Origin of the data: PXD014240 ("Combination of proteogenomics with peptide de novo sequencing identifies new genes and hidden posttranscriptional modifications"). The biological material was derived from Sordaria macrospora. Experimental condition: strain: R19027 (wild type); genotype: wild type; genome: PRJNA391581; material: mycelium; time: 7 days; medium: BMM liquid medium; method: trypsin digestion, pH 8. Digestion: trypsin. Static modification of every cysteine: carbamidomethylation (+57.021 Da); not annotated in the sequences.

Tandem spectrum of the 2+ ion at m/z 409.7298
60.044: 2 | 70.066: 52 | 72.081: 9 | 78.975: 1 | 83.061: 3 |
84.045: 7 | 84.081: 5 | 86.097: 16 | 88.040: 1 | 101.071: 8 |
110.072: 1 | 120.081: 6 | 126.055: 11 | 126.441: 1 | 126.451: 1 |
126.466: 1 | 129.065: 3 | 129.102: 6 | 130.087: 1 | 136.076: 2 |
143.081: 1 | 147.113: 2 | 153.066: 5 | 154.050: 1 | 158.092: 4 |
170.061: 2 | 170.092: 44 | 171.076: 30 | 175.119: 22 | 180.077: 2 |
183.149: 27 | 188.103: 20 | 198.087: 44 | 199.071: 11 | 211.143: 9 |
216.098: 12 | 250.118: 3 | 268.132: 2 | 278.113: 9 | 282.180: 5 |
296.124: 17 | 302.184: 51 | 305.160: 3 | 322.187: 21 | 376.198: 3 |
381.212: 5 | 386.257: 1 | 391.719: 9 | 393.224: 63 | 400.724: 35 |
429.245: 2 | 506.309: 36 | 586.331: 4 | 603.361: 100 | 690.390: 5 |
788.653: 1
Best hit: QSPLAFR
How sure: 0.99
Not ruled out: none
Elemental formula: C37H59N11O10
Share of listed intensity explained: 78%
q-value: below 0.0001
Source protein: non-specific serine/threonine protein kinase (SMACR_02481, A0A8S8ZI17)
Neutral mass: 817.445 Da
Order not fixed by the main ion series: none
Peak labels:
m/z 175.119: y1
m/z 322.187: y2
m/z 393.224: y3
m/z 506.309: y4
m/z 603.361: y5
m/z 302.184: y5++
m/z 690.390: y6
m/z 216.098: b2
m/z 158.092: y1-NH3
m/z 305.160: y2-NH3
m/z 376.198: y3-NH3
m/z 586.331: y5-NH3
m/z 198.087: b2-H2O
m/z 199.071: b2-NH3
m/z 296.124: b3-NH3
m/z 101.071: a1
m/z 188.103: a2
m/z 400.724: precursor-H2O++
m/z 183.149: internal-PL-CO
m/z 211.143: internal-PL
m/z 282.180: internal-PLA
m/z 60.044: imm S
m/z 70.066: imm P
m/z 84.045: imm Q-NH3
m/z 86.097: imm L/I
m/z 120.081: imm F